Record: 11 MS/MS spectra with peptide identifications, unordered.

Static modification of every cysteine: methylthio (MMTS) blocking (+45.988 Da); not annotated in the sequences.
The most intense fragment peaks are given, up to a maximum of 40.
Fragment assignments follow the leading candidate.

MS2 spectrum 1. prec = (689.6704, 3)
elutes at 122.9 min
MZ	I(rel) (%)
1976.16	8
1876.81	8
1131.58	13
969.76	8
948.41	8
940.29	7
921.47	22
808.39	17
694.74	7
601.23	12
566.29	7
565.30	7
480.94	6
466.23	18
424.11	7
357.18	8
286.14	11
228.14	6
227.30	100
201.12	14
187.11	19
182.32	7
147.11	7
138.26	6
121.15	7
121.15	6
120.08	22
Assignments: 147.11 [y1 +K] | 466.23 [y4 +FGD] | 565.30 [y5 +V] | 808.39 [y7 +DQ] | 921.47 [y8 +L] | 357.18 [b4] | 948.41 [b9] | 601.23 [b6-H2O] | 201.12 [a2] | 228.14 [internal VAG] | 120.08 [F immonium]
Sequence: EVAGDM(ox)ITDVVLDQVFGDK
Probability correct: 90%
Residues whose order the peaks leave open: E1-G4, D5-D9, D13-Q14, F16-D18

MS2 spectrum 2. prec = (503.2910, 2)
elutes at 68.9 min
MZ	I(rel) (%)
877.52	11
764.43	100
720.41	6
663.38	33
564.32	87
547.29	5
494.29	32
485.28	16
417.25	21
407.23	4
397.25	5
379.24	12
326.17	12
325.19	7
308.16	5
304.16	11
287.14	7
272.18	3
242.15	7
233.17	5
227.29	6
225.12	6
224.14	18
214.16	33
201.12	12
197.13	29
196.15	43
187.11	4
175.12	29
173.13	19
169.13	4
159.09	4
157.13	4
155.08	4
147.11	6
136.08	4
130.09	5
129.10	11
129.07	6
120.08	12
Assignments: 175.12 [y1 +R] | 304.16 [y2 +E] | 417.25 [y3 +I] | 564.32 [y4 +F] | 663.38 [y5 +V] | 764.43 [y6 +T] | 877.52 [y7 +L] | 242.15 [b2 +QL] | 287.14 [y2-NH3] | 547.29 [y4-NH3] | 224.14 [b2-H2O] | 225.12 [b2-NH3] | 325.19 [b3-H2O] | 326.17 [b3-NH3] | 214.16 [a2] | 494.29 [prec-H2O 2+] | 173.13 [internal TV-CO] | 201.12 [internal TV] | 120.08 [F immonium]
Sequence: QLTVFIER
Probability correct: 99%
Residues whose order the peaks leave open: none

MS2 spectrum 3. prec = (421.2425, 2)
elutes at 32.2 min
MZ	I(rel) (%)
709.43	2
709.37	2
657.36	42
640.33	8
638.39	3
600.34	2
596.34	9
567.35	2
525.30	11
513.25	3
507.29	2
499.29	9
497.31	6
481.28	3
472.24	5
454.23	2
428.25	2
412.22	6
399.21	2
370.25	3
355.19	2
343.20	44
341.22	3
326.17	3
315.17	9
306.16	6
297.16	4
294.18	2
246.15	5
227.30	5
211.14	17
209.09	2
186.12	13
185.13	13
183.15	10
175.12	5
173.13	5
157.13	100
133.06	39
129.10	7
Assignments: 133.06 [y1 +N] | 246.15 [y2 +I] | 343.20 [y3 +P] | 472.24 [y4 +E] | 600.34 [y5 +K] | 657.36 [y6 +G] | 185.13 [b2 +AI] | 370.25 [b4 +GK] | 499.29 [b5 +E] | 596.34 [b6 +P] | 709.43 [b7 +I] | 326.17 [y3-NH3] | 454.23 [y4-H2O] | 640.33 [y6-NH3] | 481.28 [b5-H2O] | 157.13 [a2] | 183.15 [internal PI-CO] | 186.12 [internal GK] | 211.14 [internal PI] | 297.16 [internal GKE-H2O] | 315.17 [internal GKE] | 412.22 [internal GKEP] | 428.25 [internal IGKE]
Sequence: AIGKEPIN
Probability correct: 99%
Residues whose order the peaks leave open: A1-I2

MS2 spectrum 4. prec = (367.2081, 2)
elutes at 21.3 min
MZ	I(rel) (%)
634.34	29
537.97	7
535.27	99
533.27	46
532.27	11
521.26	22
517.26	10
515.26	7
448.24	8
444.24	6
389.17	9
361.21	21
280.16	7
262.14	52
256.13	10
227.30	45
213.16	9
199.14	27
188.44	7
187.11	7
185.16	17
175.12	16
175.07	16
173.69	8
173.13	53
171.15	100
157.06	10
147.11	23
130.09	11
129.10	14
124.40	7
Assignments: 147.11 [y1 +K] | 262.14 [y2 +D] | 361.21 [y3 +V] | 448.24 [y4 +S] | 535.27 [y5 +S] | 634.34 [y6 +V] | 199.14 [b2 +VV] | 129.10 [y1-H2O] | 130.09 [y1-NH3] | 517.26 [y5-H2O] | 171.15 [a2] | 157.06 [internal SS-H2O] | 175.07 [internal SS] | 187.11 [internal VS] | 389.17 [internal SSVD]
Sequence: VVSSVDK
Probability correct: 99%
Residues whose order the peaks leave open: none

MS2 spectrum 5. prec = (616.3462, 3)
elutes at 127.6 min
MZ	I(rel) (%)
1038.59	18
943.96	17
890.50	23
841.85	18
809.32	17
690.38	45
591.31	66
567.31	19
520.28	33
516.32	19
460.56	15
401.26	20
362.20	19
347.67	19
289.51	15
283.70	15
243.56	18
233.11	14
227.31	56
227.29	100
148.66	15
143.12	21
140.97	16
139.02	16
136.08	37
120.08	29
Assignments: 362.20 [y3 +SQK] | 520.28 [y5 +SA] | 591.31 [y6 +A] | 690.38 [y7 +V] | 890.50 [y9 +SI] | 516.32 [b5] | 120.08 [F immonium]
Sequence: FGVLVAQLESIVASASQK
Probability correct: 90%
Residues whose order the peaks leave open: F1-V5, A6-E9, S10-I11, S14-A15, S16-K18

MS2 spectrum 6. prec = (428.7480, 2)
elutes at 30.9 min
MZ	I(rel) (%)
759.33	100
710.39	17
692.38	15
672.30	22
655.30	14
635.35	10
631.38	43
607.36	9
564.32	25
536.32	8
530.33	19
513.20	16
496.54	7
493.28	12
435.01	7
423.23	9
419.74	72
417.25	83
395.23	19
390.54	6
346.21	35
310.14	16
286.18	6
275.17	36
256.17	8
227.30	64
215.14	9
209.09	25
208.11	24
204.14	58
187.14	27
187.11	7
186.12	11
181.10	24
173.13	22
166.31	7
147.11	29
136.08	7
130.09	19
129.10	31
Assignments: 147.11 [y1 +K] | 204.14 [y2 +G] | 275.17 [y3 +A] | 346.21 [y4 +A] | 417.25 [y5 +A] | 530.33 [y6 +L] | 631.38 [y7 +T] | 710.39 [b8] | 129.10 [y1-H2O] | 130.09 [y1-NH3] | 186.12 [y2-H2O] | 187.11 [y2-NH3] | 208.11 [b2-H2O] | 209.09 [b2-NH3] | 310.14 [b3-NH3] | 423.23 [b4-NH3] | 493.28 [b5-H2O] | 564.32 [b6-H2O] | 635.35 [b7-H2O] | 692.38 [b8-H2O] | 419.74 [prec-H2O 2+] | 187.14 [internal TL-CO] | 215.14 [internal TL] | 256.17 [internal LAA] | 286.18 [internal TLA]
Sequence: QPTLAAAGK
Probability correct: 99%
Residues whose order the peaks leave open: Q1-P2

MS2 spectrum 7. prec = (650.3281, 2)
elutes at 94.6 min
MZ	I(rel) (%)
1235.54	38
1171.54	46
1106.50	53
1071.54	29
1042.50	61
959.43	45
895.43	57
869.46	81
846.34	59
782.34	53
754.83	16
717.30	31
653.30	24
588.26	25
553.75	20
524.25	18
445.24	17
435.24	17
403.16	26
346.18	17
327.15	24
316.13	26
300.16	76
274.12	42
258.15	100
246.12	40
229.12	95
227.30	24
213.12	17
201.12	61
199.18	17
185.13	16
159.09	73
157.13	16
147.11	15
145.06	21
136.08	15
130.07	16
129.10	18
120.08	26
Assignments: 147.11 [y1 +K] | 869.46 [y7] | 435.24 [y7 2+] | 1071.54 [y9 +AM] | 229.12 [b2 +VE] | 300.16 [b3 +A] | 129.10 [y1-H2O] | 201.12 [a2] | 346.18 [internal PTF] | 445.24 [internal PTFV] | 120.08 [F immonium]
Sequence: VEAMPTFVFMK
Probability correct: 90%
Source protein: Thioredoxin H5 (TRX5, Q39241)
Protein's organism: Arabidopsis thaliana
Residues whose order the peaks leave open: V1-E2, P5-M10

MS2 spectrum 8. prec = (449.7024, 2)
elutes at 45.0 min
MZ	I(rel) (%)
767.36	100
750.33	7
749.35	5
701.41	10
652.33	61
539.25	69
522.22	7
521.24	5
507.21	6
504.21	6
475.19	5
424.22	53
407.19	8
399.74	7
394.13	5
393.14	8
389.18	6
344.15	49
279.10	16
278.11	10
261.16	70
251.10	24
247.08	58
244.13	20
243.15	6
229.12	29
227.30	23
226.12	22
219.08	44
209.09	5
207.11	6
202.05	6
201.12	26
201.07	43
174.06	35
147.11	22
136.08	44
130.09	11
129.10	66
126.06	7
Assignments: 147.11 [y1 +K] | 261.16 [y2 +N] | 424.22 [y3 +Y] | 539.25 [y4 +D] | 652.33 [y5 +I] | 767.36 [y6 +D] | 247.08 [b2 +MD] | 475.19 [b4 +ID] | 129.10 [y1-H2O] | 130.09 [y1-NH3] | 243.15 [y2-H2O] | 244.13 [y2-NH3] | 407.19 [y3-NH3] | 521.24 [y4-H2O] | 522.22 [y4-NH3] | 749.35 [y6-H2O] | 750.33 [y6-NH3] | 219.08 [a2] | 201.12 [internal DI-CO] | 229.12 [internal DI] | 251.10 [internal DY-CO] | 278.11 [internal YN] | 279.10 [internal DY] | 344.15 [internal DID] | 393.14 [internal DYN] | 507.21 [internal DIDY] | 136.08 [Y immonium]
Sequence: MDIDYNK
Probability correct: 99%
Residues whose order the peaks leave open: none

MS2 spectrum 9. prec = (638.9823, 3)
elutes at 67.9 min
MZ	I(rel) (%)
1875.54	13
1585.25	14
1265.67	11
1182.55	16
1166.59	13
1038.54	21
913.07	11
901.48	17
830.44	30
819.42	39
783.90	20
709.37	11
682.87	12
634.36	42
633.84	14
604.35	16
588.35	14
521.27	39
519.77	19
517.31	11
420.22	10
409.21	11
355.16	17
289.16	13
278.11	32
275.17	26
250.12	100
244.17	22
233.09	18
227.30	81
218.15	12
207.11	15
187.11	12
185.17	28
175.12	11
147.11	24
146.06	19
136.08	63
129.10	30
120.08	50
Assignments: 147.11 [y1 +K] | 218.15 [y2 +A] | 275.17 [y3 +G] | 830.44 [y9] | 901.48 [y10 +A] | 1038.54 [y11 +H] | 519.77 [y11 2+] | 1166.59 [y12 +Q] | 1265.67 [y13 +V] | 682.87 [y14 2+ +V] | 783.90 [y16 2+ +DS] | 819.42 [y17 2+ +A] | 278.11 [b2 +NY] | 129.10 [y1-H2O] | 250.12 [a2] | 187.11 [internal SV] | 136.08 [Y immonium]
Sequence: NYADSVVQHAGQAVAEGAK
Probability correct: 99%
Residues whose order the peaks leave open: N1-Y2, D4-S5, G11-E16

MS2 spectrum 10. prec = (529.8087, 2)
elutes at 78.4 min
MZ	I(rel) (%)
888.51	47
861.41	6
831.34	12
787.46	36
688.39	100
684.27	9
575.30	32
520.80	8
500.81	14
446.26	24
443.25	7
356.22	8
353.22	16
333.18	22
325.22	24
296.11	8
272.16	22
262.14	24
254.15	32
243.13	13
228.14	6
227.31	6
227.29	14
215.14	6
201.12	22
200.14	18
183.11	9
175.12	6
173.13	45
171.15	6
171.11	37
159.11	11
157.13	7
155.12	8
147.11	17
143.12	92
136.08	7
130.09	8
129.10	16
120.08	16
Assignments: 147.11 [y1 +K] | 262.14 [y2 +D] | 333.18 [y3 +A] | 446.26 [y4 +L] | 575.30 [y5 +E] | 688.39 [y6 +L] | 787.46 [y7 +V] | 888.51 [y8 +T] | 171.11 [b2 +GL] | 272.16 [b3 +T] | 129.10 [y1-H2O] | 130.09 [y1-NH3] | 254.15 [b3-H2O] | 353.22 [b4-H2O] | 143.12 [a2] | 520.80 [prec-H2O 2+] | 173.13 [internal TV-CO] | 183.11 [internal TV-H2O] | 201.12 [internal TV] | 215.14 [internal LT] | 243.13 [internal LE] | 356.22 [internal LEL] | 443.25 [internal TVLE]
Sequence: GLTVLELADK
Probability correct: 99%
Residues whose order the peaks leave open: G1-L2

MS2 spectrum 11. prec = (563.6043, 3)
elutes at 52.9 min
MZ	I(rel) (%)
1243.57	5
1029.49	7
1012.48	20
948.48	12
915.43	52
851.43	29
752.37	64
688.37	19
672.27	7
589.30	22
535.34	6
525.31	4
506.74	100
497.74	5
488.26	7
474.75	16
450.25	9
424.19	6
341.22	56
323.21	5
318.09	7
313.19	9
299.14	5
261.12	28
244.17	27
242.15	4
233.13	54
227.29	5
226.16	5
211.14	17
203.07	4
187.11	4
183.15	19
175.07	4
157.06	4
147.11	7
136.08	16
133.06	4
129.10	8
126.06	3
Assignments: 147.11 [y1 +K] | 244.17 [y2 +P] | 203.07 [b2 +SD] | 318.09 [b3 +D] | 129.10 [y1-H2O] | 226.16 [y2-H2O] | 175.07 [a2]
Sequence: SDDVEVETELGRDPK
Probability correct: 90%
Residues whose order the peaks leave open: S1-D2, V4-D13

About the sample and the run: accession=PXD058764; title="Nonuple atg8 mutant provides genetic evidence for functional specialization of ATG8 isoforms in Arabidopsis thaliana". Material from Arabidopsis thaliana was analysed. Recorded for this sample: strain: Col-0; material: seedlings, 7-day-old; extract: streptavidin pull-down of biotinylated proteins, on-bead trypsin digest. Cleaved with trypsin. Mass spectrometer Orbitrap Exploris 480, fragmentation HCD.